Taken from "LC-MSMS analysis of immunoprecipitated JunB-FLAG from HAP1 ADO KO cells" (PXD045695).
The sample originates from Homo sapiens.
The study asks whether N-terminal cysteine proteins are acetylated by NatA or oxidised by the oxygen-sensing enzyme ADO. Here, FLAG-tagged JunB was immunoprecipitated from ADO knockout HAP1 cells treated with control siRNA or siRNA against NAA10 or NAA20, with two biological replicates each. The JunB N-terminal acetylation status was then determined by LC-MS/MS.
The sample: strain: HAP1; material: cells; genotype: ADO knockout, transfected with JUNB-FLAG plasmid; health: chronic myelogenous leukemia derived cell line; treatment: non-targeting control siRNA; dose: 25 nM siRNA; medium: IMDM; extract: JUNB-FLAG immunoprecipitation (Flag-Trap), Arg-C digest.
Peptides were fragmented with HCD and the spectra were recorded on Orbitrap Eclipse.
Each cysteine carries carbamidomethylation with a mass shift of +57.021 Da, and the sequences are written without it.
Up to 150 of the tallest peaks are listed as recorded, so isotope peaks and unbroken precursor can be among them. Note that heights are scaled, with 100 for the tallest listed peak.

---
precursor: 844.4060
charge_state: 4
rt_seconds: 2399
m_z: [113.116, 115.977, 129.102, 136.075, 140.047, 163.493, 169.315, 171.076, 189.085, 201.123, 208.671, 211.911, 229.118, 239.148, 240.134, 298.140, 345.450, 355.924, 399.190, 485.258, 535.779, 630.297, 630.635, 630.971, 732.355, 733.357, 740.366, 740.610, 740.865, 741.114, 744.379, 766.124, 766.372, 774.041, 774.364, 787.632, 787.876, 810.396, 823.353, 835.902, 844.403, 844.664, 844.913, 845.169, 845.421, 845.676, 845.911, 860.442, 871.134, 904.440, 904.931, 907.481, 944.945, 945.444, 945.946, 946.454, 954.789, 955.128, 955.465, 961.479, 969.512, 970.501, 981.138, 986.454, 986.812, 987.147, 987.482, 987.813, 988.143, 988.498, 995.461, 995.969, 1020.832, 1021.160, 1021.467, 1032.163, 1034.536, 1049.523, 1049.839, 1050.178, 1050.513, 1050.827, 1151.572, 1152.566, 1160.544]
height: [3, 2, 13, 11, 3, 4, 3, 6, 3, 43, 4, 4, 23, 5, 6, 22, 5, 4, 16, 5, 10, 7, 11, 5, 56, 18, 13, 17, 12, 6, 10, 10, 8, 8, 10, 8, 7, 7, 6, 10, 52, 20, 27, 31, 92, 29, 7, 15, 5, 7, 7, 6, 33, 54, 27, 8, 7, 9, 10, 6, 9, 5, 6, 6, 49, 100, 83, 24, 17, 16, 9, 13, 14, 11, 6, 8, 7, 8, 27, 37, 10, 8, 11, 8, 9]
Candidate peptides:
1. DLSTPGLEKDSGGKTPGDFSYAYQKPEETTR, probability 0.90
Formula: C146H224N38O54
Theoretical neutral mass: 3373.5950 Da
Mass error: -0.0 ppm
Explained intensity: 54%
Bonds covered: 9 of 30
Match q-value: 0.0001
Protein match: Microtubule-associated protein 1B (MAP1B, P46821)
Residues: 1850-1880
Protein's organism: Homo sapiens
Explained peaks: [(136.075, "immonium Y"), (201.123, "a(2)"), (229.118, "b(2)"), (298.140, "b(3)-H2O"), (399.190, "b(4)-H2O"), (630.297, "y(16)+++"), (630.635, "y(16)+++ M+1"), (630.971, "y(16)+++ M+2"), (732.355, "y(6)"), (733.357, "y(6) M+1"), (810.396, "y(13)++"), (844.403, "parent++++"), (860.442, "y(7)"), (944.945, "y(16)++"), (945.444, "y(16)++ M+1"), (945.946, "y(16)++ M+2"), (946.454, "y(16)++ M+3"), (970.501, "y(8)-H2O"), (986.454, "b(20)-H2O++"), (986.812, "y(27)+++"), (987.147, "y(27)+++ M+1"), (987.482, "y(27)+++ M+2"), (987.813, "y(27)+++ M+3"), (988.498, "y(8)"), (995.461, "b(20)++"), (995.969, "b(20)++ M+1"), (1049.523, "y(29)+++"), (1151.572, "y(9)"), (1152.566, "y(9) M+1")]